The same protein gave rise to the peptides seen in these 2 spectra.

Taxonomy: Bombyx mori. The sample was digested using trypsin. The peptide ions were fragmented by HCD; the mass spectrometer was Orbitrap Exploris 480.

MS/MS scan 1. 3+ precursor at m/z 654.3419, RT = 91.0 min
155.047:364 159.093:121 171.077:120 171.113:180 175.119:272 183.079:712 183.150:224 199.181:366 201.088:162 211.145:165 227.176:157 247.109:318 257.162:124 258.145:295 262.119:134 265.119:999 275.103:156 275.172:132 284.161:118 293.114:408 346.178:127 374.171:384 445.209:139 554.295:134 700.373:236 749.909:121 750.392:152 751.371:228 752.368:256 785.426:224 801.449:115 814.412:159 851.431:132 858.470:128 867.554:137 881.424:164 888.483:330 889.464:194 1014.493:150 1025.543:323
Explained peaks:
a2 265.119
b2 293.114
b3-H2O 374.171
y8 888.483
y9 1025.543
y2-NH3 258.145
y12++ 700.373
y14++ 785.426
internal VA 171.113
b2-H2O 275.103
b4-H2O 445.209
internal FN 262.119
y2 275.172
y2-H2O 257.162
y13++ 749.909
y7 801.449
Best hit: EYVAVFNLHSAVENIQK
Estimated confidence: secure, 99%
Competing matches: none

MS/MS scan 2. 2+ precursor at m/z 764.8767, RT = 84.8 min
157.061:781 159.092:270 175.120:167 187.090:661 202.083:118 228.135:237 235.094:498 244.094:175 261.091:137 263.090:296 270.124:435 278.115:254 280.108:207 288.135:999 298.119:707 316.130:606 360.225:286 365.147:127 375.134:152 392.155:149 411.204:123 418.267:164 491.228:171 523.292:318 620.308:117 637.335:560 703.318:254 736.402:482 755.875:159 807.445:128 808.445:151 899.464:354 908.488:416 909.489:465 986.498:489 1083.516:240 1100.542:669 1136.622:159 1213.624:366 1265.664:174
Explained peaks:
a2 288.135
b2-H2O 298.119
y9 1100.542
b2 316.130
y5 637.335
y8 986.498
y6 736.402
y10 1213.624
y7 899.464
y4 523.292
y3 360.225
imm. W 159.092
internal NY 278.115
y9-NH3 1083.516
internal LN 228.135
internal VNYN 491.228
parent-H2O++ 755.875
internal NSY 365.147
b3-H2O 411.204
internal NS 202.083
y5-NH3 620.308
Best hit: EWLNSYVNYNVK
Estimated confidence: secure, 99%
Competing matches: none

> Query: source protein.
Uncharacterized protein (101744752, A0A8R1WGY3).

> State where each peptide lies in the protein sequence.
EYVAVFNLHSAVENIQK (151-167), EWLNSYVNYNVK (410-421).

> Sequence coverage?
6%, that is 29 of 510 residues.